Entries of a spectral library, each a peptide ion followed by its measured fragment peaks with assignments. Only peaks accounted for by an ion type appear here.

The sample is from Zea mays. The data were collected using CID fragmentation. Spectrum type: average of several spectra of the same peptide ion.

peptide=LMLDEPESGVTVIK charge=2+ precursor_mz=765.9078
peak 217.133 260 a2
peak 245.129 143 b2
peak 358.157 85 internal-LDE
peak 358.211 77 b3
peak 359.267 62 y3
peak 465.266 81 y9²⁺
peak 470.220 40 internal-PESGV
peak 473.238 178 b4
peak 489.195 104 internal-MLDE
peak 571.263 76 internal-PESGVT
peak 574.284 112 a5
peak 584.270 62 b5-H2O
peak 602.279 224 b5
peak 616.395 162 y6
peak 635.329 54 y12-NH3²⁺
peak 643.838 115 y12²⁺
peak 703.426 119 y7
peak 709.359 157 y13²⁺
peak 757.392 99 prec-NH3²⁺
peak 832.467 68 y8
peak 911.515 45 y9-H2O
peak 929.521 999 y9
peak 1040.547 70 y10-H2O
peak 1058.566 317 y10
peak 1173.586 286 y11
peak 1286.672 278 y12
Confidence: 99%

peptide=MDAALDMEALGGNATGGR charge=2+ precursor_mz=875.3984
peak 318.109 223 b3
peak 390.205 259 y4
peak 484.220 127 b5-H2O
peak 689.328 999 y8
peak 748.302 263 b7
peak 802.407 211 y9
peak 866.879 468 prec-NH3²⁺
peak 873.443 404 y10
peak 948.376 302 b9
peak 1002.469 366 y11
peak 1061.457 161 b10
peak 1116.516 135 y12-NH3
peak 1248.554 133 y13
peak 1249.570 198 y13 M+1
peak 1361.623 145 y14
Confidence: 99%

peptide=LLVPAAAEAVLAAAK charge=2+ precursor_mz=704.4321
peak 199.177 70 a2
peak 227.172 206 b2
peak 240.131 111 internal-PAA
peak 311.167 142 internal-PAAA
peak 326.239 16 b3
peak 360.215 60 y4
peak 440.206 65 internal-PAAAE
peak 473.302 173 y5
peak 511.246 138 internal-PAAAEA
peak 541.808 999 y12²⁺
peak 572.371 75 y6
peak 591.341 210 y13²⁺
peak 643.404 238 y7
peak 772.447 242 y8
peak 843.483 341 y9
peak 914.517 396 y10
peak 985.556 321 y11
peak 1082.609 859 y12
peak 1181.688 90 y13
Confidence: 99%